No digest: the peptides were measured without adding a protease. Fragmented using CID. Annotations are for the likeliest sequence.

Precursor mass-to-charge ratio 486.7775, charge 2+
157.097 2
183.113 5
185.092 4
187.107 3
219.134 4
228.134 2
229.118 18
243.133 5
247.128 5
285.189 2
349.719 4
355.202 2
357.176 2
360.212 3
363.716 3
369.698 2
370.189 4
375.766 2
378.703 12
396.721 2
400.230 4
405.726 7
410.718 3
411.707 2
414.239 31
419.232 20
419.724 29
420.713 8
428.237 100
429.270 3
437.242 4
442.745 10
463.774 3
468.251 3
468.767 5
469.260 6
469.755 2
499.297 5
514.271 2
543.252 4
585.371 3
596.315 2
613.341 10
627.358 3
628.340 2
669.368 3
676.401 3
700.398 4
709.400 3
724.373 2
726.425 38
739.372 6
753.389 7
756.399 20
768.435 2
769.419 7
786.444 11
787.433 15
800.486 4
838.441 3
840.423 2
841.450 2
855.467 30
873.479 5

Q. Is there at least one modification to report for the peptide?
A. None.

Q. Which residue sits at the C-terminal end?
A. Valine (V).

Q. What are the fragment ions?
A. 187.107 b2; 228.134 internal-NL; 229.118 y2-H2O; 243.133 internal-LE; 247.128 y2; 355.202 b7-NH3²⁺; 357.176 internal-NLE; 360.212 y3; 363.716 b7²⁺; 400.230 b4; 419.232 b8-H2O²⁺; 419.724 b8-NH3²⁺; 428.237 b8²⁺; 437.242 y8²⁺; 499.297 b5; 596.315 b6-NH3; 613.341 b6; 709.400 b7-NH3; 726.425 b7; 768.435 y7-H2O; 769.419 y7-NH3; 786.444 y7; 838.441 b8-NH3; 855.467 b8; 873.479 y8

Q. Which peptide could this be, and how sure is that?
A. VSGRVNLEV
Certainty: very strong

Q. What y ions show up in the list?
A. y2, y3, y7 and y8.

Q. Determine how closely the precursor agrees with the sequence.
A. The calculated m/z is 486.7773, so the error is +0.5 ppm.

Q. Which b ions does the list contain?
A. b2, b4, b5, b6, b7 and b8.

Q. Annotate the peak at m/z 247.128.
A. Identity of m/z 247.128: y2 - the last 2 residues (EV), charge 1+.